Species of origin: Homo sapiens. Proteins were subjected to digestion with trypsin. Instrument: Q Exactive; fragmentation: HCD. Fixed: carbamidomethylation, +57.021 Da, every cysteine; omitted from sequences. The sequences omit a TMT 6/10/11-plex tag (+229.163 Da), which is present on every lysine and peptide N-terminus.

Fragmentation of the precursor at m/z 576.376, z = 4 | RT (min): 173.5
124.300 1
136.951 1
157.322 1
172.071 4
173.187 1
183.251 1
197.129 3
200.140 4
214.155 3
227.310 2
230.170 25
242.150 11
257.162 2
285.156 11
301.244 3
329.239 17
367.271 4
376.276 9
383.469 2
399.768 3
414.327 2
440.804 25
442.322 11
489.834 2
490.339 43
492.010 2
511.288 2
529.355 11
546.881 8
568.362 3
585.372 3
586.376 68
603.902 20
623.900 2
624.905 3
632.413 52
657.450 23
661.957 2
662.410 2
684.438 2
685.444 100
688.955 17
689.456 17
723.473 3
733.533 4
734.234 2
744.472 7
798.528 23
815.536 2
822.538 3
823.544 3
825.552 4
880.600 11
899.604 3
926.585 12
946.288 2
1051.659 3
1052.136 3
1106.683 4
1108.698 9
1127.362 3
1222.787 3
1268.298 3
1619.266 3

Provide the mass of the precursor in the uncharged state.
2301.475 Da, calculated as (m/z − 1.00728) × 4.

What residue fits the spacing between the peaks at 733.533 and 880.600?
The observed gap, 147.067, agrees with the residue mass of phenylalanine (F), 147.068.

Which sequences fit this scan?
VISGVLQLGNIVFKK (0.99)

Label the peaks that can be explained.
int. GN 172.071
int. LQ-28 214.155
tag ion 230.170
int. LQ 242.150
int. LGN 285.156
a1 301.244
b1 329.239
y2^2+ 367.271
y1 376.276
a2 414.327
y3^2+ 440.804
b2 442.322
y4^2+ 490.339
b3 529.355
y5^2+ 546.881
b4-18 568.362
b4 586.376
y6^2+ 603.902
y7-17^2+ 623.900
y7^2+ 632.413
a5 657.450
b5 685.444
y8^2+ 688.955
y8^2+ 13C 689.456
y2 733.533
y9-17^2+ 744.472
b6 798.528
y3 880.600
b7 926.585